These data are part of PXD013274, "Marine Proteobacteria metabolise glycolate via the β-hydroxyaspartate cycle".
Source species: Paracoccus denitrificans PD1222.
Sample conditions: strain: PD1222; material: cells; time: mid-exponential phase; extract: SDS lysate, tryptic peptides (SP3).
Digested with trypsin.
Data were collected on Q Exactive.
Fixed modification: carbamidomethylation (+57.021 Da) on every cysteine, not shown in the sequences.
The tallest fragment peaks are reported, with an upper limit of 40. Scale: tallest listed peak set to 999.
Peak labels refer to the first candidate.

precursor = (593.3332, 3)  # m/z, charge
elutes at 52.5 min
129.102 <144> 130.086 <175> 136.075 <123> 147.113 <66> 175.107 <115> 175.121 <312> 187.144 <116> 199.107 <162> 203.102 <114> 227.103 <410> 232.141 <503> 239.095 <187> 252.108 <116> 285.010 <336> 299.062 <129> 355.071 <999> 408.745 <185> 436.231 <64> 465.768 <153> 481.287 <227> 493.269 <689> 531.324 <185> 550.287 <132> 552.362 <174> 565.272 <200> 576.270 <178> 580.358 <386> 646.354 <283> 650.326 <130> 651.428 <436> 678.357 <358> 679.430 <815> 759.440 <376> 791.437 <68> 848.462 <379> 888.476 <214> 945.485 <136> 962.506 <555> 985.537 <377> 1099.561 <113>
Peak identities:
* 175.12 = y1 +R
* 436.23 = y3 +NF
* 565.27 = y4 +E
* 678.36 = y5 +I
* 791.44 = y6 +I
* 848.46 = y7 +G
* 962.51 = y8 +N
* 1099.56 = y9 +H
* 550.29 = y9++
* 481.29 = b5
* 580.36 = b6 +V
* 679.43 = b7 +V
* 408.75 = b8++ +H
* 465.77 = b9++ +N
* 945.49 = y8-NH3
* 232.14 = b5-H2O++
* 552.36 = a6
* 651.43 = a7
* 252.11 = HN internal
Ranking:
- RGPVAVVHNGIIENFR: confident
Modifications: none
Precursor mass error: +1.7 ppm
Explained intensity: 49%
Backbone bonds with an ion: 10 of 15
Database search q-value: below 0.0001
Protein match: Glutamine--fructose-6-phosphate aminotransferase [isomerizing] (glmS, A1AZN7)
Position in protein: 91-106
Organism: Paracoccus denitrificans
Neutral mass: 1776.978 Da